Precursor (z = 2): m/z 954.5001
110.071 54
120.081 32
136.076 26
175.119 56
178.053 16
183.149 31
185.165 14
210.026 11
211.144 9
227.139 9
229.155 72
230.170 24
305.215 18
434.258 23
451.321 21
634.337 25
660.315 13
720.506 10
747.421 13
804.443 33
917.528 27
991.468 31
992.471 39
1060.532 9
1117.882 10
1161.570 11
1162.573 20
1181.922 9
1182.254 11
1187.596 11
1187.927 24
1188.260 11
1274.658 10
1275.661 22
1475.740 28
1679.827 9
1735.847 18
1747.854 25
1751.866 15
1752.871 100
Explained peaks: {"175.119": "y1", "660.315": "y5", "991.468": "y8", "1161.570": "y10", "1274.658": "y11", "434.258": "b1", "634.337": "b3", "747.421": "b4", "804.443": "b5", "917.528": "b6", "120.081": "Imm-F", "305.215": "whole tag"}
Possible identities:
- [+304.2071]-EAELGLPFSPLC[+57.0215]DR 99%
PTMs: a TMTpro tag on the N-terminus and carbamidomethylation on C12
Formula: C78[13C]7H135N19[15N]2O26S
Matched intensity: 31%
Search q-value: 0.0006
Observed mass: 1906.986 Da
Stretches of unproven order: A2-E3, P7-S9, P10-D13

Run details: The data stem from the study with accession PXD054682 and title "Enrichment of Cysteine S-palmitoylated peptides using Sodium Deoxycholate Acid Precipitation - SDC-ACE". Species in the dataset: Acyrthosiphon pisum and Mus musculus. Sample conditions: material: tissue membrane protein fraction (pooled TMT mix of six tissues); tmt channels: kidney, heart, brain, liver, brown adipose tissue, white adipose tissue (2 replicates each), tissue mixture; extract: SDC-ACE enriched de-palmitoylated peptides; method: TMTpro labelling, high pH RP fractionation, Orbitrap Exploris 480, HCD; fraction: high pH fraction 04. Peptides were produced with trypsin as the protease. Fragment ions were generated by HCD.